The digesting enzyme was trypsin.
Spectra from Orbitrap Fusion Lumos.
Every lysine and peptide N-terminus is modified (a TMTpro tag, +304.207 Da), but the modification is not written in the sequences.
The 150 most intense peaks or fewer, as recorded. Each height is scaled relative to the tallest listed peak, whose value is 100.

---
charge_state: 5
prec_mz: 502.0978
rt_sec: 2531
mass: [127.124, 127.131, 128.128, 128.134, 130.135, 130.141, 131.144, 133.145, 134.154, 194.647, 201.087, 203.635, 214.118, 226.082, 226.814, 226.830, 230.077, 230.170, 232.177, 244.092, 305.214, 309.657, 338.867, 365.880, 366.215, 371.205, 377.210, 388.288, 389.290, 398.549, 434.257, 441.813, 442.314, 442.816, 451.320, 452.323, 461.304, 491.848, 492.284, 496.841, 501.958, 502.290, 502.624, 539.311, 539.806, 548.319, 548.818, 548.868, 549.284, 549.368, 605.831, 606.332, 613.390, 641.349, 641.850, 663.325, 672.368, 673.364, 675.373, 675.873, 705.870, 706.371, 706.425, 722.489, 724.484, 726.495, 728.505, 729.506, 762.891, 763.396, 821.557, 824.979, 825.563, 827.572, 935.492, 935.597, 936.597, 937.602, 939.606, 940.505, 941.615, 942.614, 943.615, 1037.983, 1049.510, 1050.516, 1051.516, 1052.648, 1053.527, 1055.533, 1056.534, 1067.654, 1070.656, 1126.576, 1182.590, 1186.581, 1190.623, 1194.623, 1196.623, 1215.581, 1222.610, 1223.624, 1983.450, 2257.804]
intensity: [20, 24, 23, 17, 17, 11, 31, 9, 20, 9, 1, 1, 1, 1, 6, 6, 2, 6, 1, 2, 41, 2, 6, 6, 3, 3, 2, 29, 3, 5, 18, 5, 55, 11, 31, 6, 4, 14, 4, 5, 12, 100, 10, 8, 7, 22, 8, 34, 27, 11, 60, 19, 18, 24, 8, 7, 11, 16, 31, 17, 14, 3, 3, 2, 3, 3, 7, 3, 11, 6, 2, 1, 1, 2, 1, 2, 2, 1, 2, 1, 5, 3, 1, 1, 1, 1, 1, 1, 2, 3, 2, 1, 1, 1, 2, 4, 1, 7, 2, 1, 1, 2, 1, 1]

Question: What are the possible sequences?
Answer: EDNKDAENVKK, probability 0.99

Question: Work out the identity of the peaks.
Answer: 127.124 tag reporter, 127.131 tag reporter, 128.128 tag reporter, 128.134 tag reporter, 130.135 tag reporter, 130.141 tag reporter, 131.144 tag reporter, 133.145 tag reporter, 134.154 tag reporter, 201.087 internal AE, 214.118 internal NV, 226.082 internal EN-H2O, 230.077 internal DN, 244.092 internal EN, 305.214 intact tag, 434.257 b1, 442.314 y2^2+, 442.816 y2^2+ isotope, 451.320 y1, 452.323 y1 isotope, 491.848 y3^2+, 539.311 b4-H2O^2+, 539.806 b4-NH3^2+, 548.319 b4^2+, 548.818 b4^2+ isotope, 548.868 y4^2+, 549.284 b2, 549.368 y4^2+ isotope, 605.831 b5^2+, 606.332 b5^2+ isotope, 613.390 y5^2+, 641.349 b6^2+, 641.850 b6^2+ isotope, 663.325 b3, 705.870 b7^2+, 706.371 b7^2+ isotope, 706.425 y7^2+, 762.891 b8^2+, 763.396 b8^2+ isotope

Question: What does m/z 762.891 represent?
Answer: The ion b8^2+ gives the peak at m/z 762.891; it corresponds to the first 8 residues (EDNKDAEN), charge 2+.